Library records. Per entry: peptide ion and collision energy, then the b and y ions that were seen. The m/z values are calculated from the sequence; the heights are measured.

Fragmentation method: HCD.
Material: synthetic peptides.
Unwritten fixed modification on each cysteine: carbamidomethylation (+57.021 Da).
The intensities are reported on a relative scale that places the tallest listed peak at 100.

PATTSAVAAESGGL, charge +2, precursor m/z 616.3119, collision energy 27
132.1019(100) (y1)
169.0972(5) (b2)
189.1234(60) (y2)
246.1448(29) (y3)
270.1448(12) (b3)
333.1768(61) (y4)
371.1925(21) (b4)
458.2245(9) (b5)
462.2195(28) (y5)
529.2617(42) (b6)
533.2566(36) (y6)
604.2937(51) (y7)
628.3301(72) (b7)
699.3672(47) (b8)
703.3621(6) (y8)
770.4043(32) (b9)
861.4312(6) (y10)
899.4469(61) (b10)
986.4789(13) (b11)
1100.5219(43) (b13)

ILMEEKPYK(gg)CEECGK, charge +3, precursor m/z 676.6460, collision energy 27
147.1128(1) (y1)
204.1343(2) (y2)
227.1754(21) (b2)
364.1649(4) (y3)
493.2075(2) (y4)
622.2501(2) (y5)
642.7710(5) (y9++)
706.8185(7) (y10++)
771.3398(11) (y11++)
782.2808(5) (y6)
835.8611(23) (y12++)
901.3813(100) (y13++)
957.9233(25) (y14++)
1024.4187(2) (y7)
1284.5348(15) (y9)

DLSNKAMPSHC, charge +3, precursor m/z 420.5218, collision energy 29
179.0485(20) (y1)
229.1183(53) (b2)
250.5997(17) (y4++)
316.1074(36) (y2)
316.1503(2) (b3)
403.1394(18) (y3)
415.6860(13) (y7++)
430.1932(2) (b4)
472.7075(6) (y8++)
500.1922(100) (y4)
516.2235(39) (y9++)
541.2584(3) (b10++)
558.2882(7) (b5)
572.7655(2) (y10++)
629.3253(31) (b6)
631.2327(22) (y5)
702.2698(21) (y6)
760.3658(1) (b7)
830.3647(6) (y7)